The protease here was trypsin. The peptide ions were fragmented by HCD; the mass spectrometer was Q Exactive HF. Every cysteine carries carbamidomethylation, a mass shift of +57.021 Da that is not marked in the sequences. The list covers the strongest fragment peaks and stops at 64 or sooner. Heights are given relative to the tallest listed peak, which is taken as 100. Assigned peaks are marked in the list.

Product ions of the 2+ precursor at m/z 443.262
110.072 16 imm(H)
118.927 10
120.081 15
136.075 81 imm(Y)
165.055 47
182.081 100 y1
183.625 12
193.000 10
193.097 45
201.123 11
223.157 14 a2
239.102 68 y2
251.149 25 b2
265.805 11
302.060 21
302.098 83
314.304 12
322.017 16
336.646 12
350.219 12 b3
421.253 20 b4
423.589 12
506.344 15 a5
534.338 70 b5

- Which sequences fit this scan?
  1) HLVALLGY (99%)